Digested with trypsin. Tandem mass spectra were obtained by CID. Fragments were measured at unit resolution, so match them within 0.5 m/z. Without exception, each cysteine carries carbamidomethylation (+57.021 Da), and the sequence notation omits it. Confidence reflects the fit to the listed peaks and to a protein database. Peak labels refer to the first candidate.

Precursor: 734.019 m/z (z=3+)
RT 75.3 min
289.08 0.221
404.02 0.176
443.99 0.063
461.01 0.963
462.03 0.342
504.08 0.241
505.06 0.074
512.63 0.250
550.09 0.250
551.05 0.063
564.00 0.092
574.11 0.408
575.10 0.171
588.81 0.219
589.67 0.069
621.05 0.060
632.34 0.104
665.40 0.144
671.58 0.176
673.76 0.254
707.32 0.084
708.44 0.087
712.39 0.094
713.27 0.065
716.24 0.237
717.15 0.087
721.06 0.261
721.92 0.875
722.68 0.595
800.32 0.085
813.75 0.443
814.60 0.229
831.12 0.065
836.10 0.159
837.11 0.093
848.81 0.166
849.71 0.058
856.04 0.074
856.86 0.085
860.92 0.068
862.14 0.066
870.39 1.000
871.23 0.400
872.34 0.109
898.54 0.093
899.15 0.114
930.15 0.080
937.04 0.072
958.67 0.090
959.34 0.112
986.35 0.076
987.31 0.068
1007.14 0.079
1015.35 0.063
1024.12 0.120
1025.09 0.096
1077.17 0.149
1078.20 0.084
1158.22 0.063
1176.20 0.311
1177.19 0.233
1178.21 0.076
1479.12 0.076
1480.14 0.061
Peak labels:
m/z 289.08: y2
m/z 404.02: y3
m/z 443.99: y4-NH3
m/z 461.01: y4
m/z 462.03: y4 isotope
m/z 504.08: b5
m/z 505.06: b5 isotope
m/z 512.63: y9++
m/z 574.11: y5
m/z 575.10: y5 isotope
m/z 588.81: b11++
m/z 632.34: b12++
m/z 673.76: b13-H2O++
m/z 716.24: b7-H2O
m/z 717.15: b7-H2O isotope
m/z 721.06: y6
m/z 813.75: b15++
m/z 831.12: b8-H2O
m/z 836.10: y7
m/z 837.11: y7 isotope
m/z 848.81: y15++
m/z 870.39: b16++
m/z 899.15: b17++
m/z 930.15: y16++
m/z 959.34: y17++
m/z 1015.35: y18++
m/z 1024.12: y9
m/z 1025.09: y9 isotope
m/z 1077.17: b10
m/z 1078.20: b10 isotope
m/z 1176.20: b11
m/z 1177.19: b11 isotope
Shortlist:
  GILGYTEDDLVSTDFIGDNR | 99%
Mods: none
Elemental formula: C95H146N24O36
Calculated mass: 2199.0332 Da
Backbone bonds with an ion: 13 of 19
Measured neutral mass: 2199.035 Da
Order not shown by the fragments: G1-I2, T6-L10, N19-R20